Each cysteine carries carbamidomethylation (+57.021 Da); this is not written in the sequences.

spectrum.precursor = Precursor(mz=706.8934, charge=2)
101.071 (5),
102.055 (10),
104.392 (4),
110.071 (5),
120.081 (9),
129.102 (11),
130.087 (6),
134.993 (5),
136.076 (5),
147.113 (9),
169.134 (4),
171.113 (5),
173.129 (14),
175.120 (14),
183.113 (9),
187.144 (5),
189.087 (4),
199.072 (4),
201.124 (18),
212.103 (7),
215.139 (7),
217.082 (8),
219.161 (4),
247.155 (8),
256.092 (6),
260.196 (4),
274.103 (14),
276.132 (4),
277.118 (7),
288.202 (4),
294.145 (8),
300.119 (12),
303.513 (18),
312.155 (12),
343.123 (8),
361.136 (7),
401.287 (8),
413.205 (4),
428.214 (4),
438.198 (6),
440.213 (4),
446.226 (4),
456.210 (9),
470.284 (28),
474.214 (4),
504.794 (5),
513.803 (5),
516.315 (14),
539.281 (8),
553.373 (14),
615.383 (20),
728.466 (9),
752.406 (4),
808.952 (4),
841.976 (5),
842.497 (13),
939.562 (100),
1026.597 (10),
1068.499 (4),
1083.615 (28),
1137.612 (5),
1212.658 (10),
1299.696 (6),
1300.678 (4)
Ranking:
1. LSEGSPNIVDLIR | firm, 99%
Error: +3.6 ppm; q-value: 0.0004; Order not shown by the fragments: P6-N7
Fragment matches:
101.071 (5) "?",
102.055 (10) "immonium E",
104.392 (4) "?",
110.071 (5) "?",
120.081 (9) "?",
129.102 (11) "?",
130.087 (6) "?",
134.993 (5) "?",
136.076 (5) "?",
147.113 (9) "?",
169.134 (4) "?",
171.113 (5) "?",
173.129 (14) "a_2",
175.120 (14) "y_1",
183.113 (9) "b_2-18",
187.144 (5) "?",
189.087 (4) "internal SE-28",
199.072 (4) "internal SE-18",
201.124 (18) "b_2",
212.103 (7) "internal PN",
215.139 (7) "?",
217.082 (8) "internal SE",
219.161 (4) "?",
247.155 (8) "?",
256.092 (6) "internal SEG-18",
260.196 (4) "?",
274.103 (14) "internal SEG",
276.132 (4) "?",
277.118 (7) "?",
288.202 (4) "y_2",
294.145 (8) "?",
300.119 (12) "?",
303.513 (18) "?",
312.155 (12) "b_3-18",
343.123 (8) "?",
361.136 (7) "internal SEGS",
401.287 (8) "y_3",
413.205 (4) "?",
428.214 (4) "?",
438.198 (6) "?",
440.213 (4) "?",
446.226 (4) "a_5",
456.210 (9) "b_5-18",
470.284 (28) "y_8^2",
474.214 (4) "b_5",
504.794 (5) "y_9-18^2",
513.803 (5) "y_9^2",
516.315 (14) "y_4",
539.281 (8) "internal PNIVD",
553.373 (14) "?",
615.383 (20) "y_5",
728.466 (9) "y_6",
752.406 (4) "?",
808.952 (4) "?",
841.976 (5) "?",
842.497 (13) "?",
939.562 (100) "y_8",
1026.597 (10) "y_9",
1068.499 (4) "?",
1083.615 (28) "y_10",
1137.612 (5) "?",
1212.658 (10) "y_11",
1299.696 (6) "y_12",
1300.678 (4) "?"

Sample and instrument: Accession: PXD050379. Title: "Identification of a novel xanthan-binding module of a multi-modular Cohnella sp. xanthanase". Organism(s): Cohnella sp. Sample details: strain: 56 VKM B-36720; genome: JAZDQE000000000; material: culture supernatant (secretome); extract: in-gel tryptic digest. The peptides come from proteins digested with trypsin. The instrument in this experiment was Q Exactive HF; ions were fragmented by HCD.